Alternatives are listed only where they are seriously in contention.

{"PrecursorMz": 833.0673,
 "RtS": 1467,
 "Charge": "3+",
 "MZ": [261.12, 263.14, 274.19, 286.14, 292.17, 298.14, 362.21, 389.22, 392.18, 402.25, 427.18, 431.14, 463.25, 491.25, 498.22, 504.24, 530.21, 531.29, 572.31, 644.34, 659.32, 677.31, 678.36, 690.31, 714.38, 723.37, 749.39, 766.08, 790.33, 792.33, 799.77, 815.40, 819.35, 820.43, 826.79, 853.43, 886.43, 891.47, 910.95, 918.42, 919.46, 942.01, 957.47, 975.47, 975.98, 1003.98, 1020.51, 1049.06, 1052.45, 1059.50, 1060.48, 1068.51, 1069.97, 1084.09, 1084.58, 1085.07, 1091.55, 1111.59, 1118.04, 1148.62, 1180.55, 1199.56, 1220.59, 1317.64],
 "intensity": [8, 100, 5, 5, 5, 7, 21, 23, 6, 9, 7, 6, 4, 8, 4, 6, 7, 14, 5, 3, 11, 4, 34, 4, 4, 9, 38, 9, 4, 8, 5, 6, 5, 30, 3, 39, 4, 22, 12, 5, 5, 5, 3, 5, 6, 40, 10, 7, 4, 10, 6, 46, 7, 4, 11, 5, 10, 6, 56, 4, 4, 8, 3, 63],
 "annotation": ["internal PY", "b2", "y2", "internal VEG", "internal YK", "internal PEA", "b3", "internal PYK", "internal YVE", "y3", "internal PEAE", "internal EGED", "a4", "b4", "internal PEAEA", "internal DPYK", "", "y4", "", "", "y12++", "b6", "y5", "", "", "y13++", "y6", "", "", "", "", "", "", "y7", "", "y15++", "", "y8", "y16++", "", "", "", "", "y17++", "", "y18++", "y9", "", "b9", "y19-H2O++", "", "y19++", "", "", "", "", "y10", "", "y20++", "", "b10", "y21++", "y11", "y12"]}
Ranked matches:
* VYVEGEDPYKPEAEAAAFEQVR 0.99
Mods: none
Calculated monoisotopic mass: 2496.1809 Da
Share of listed intensity explained: 83%
Bond coverage: 19 of 21
Residues whose order the peaks leave open: P8-Y9, V21-R22

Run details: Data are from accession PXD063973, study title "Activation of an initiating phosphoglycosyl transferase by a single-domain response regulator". Taxonomy: Myxococcus xanthus DK 1622. Digestion was done with trypsin. Peptides were fragmented with HCD and the spectra were recorded on Orbitrap Exploris 480.